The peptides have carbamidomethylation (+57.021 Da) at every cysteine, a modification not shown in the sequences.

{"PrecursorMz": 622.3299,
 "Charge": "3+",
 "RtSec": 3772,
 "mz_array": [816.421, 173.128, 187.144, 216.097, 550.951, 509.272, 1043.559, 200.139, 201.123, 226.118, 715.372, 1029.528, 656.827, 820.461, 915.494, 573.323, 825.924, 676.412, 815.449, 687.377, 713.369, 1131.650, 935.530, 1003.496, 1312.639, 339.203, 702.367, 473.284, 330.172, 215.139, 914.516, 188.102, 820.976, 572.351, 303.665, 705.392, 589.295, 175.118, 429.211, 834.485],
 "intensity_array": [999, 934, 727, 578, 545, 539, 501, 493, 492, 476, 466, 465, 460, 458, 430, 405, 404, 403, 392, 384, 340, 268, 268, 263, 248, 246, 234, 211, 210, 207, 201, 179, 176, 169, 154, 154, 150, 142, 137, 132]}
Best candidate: TLPQLPNEEKPLENSR - good
Precursor mass error: -0.6 ppm | Share of listed intensity explained: 26% | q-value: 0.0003 | Neutral mass: 1863.968 Da | Residues whose order the peaks leave open: T1-L2, P3-Q4, P6-K10, P11-S15
Identified fragments: 175.118 [y1], 715.372 [y6], 1312.639 [y11], 656.827 [y11++], 713.369 [y12++], 825.924 [y14++], 550.951 [y14+++], 215.139 [b2], 187.144 [a2], 339.203 [int. LPQ]
Likely also present: NTNVEDVLNAR (2+), giving 216.097 [b2], 429.211 [b4], 473.284 [y4], 572.351 [y5], 687.377 [y6], 816.421 [y7], 1029.528 [y9]

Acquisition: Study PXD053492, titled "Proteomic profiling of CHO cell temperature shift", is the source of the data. The sample under study is from Cricetulus griseus. The sample: strain: CHO-K1 (monoclonal antibody producing); material: cells; medium: SFM-II; treatment: 37 °C (no shift). The peptides come from proteins digested with trypsin. Instrument: Orbitrap Eclipse, HCD.